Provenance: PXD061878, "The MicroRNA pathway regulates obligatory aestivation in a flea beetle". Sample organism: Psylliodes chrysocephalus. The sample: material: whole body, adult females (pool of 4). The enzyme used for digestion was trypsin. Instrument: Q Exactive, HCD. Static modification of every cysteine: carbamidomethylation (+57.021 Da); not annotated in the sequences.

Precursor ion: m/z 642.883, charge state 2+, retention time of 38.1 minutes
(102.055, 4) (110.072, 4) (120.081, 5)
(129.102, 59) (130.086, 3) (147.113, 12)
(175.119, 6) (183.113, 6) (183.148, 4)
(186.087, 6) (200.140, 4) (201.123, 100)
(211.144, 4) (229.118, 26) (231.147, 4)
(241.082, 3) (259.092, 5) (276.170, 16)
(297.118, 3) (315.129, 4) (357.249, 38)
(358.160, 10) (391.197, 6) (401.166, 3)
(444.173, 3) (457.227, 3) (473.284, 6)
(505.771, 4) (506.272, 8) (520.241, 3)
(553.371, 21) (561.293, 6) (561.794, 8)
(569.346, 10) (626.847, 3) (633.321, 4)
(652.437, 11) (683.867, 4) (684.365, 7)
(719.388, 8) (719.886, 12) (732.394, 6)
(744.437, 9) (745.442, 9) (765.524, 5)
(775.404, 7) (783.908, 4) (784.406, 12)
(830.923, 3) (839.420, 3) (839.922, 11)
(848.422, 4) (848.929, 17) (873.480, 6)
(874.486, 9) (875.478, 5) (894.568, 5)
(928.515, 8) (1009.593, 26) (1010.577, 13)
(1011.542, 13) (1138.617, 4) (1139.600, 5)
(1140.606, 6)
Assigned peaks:
ion	m/z
y(1)	147.113
y(3)	357.249
y(5)	553.371
y(6)	652.437
y(7)	765.524
y(8)	894.568
y(9)	1009.593
y(10)^2	569.346
b(2)	276.170
b(3)	391.197
b(4)	520.241
b(5)	633.321
b(6)	732.394
b(8)	928.515
y(1)-18	129.102
y(1)-17	130.086
internal DEIV	457.227
Imm-E	102.055
Imm-F	120.081
Possible peptides: {"FKDEIVPVPIK": 0.99}
Modifications: none
Elemental formula: C62H101N13O16
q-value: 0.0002
Source protein: Mitochondrial 3-ketoacyl-coa thiolase (PSYICH_LOCUS5255, A0A9P0CQI2)
Protein positions: 202-212
Order not fixed by the main ion series: P7-V8, P9-I10
Looks chimeric with: DLEEANIQHEGTLANLR, 3+, precursor 641.66. Ions: y(1) 175.119, b(2) 229.118, b(3) 358.160, y(4) 473.284, y(7) 744.437, y(8) 873.480